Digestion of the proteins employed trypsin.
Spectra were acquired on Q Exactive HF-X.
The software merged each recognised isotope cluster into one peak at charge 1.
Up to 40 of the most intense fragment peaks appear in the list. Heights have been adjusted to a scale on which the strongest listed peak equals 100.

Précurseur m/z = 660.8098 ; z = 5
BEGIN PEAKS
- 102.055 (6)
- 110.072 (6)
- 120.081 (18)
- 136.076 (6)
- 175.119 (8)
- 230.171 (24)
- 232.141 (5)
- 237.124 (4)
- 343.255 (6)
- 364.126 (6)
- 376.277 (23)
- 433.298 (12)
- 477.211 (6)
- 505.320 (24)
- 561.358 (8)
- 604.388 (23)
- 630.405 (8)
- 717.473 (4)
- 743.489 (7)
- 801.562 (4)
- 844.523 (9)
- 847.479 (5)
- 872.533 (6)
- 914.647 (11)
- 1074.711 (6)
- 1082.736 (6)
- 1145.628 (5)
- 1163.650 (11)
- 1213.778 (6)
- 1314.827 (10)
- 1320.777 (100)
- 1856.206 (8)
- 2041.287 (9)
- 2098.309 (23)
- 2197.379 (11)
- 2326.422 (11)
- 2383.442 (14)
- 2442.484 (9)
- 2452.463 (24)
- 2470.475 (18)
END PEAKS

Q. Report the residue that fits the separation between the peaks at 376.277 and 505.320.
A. Here the gap is 129.043, a match for glutamate (E) with its residue mass of 129.043.

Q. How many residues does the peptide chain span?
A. Peptide length = 23 residues.

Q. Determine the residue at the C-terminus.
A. Lysine, i.e. K.

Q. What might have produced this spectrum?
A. [TMT6plex]-TLK[TMT6plex]IPAMTIAK[TMT6plex]NAGVEGSLIVEK[TMT6plex]
Estimated confidence: confident

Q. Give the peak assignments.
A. 376.28 = y1, 505.32 = y2, 604.39 = y3, 717.47 = y4, 801.56 = b3, 914.65 = b4, 1082.74 = b6, 1213.78 = b7, 1314.83 = b8, 1856.21 = b11, 2041.29 = b13, 2098.31 = b14, 2197.38 = b15, 2326.42 = b16, 2383.44 = b17, 2470.48 = b18, 2452.46 = b18-H2O, 2442.48 = a18, 102.06 = immonium E, 230.17 = whole tag

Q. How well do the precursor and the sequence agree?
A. The m/z calculates to 660.8087, so the error is +1.6 ppm.

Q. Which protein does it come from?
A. 60 kDa heat shock protein, mitochondrial (HSPD1, P10809), residues 471 to 493.

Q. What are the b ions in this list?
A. b3, b4, b6, b7, b8, b11, b13, b14, b15, b16, b17 and b18.

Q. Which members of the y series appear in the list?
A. y1, y2, y3 and y4.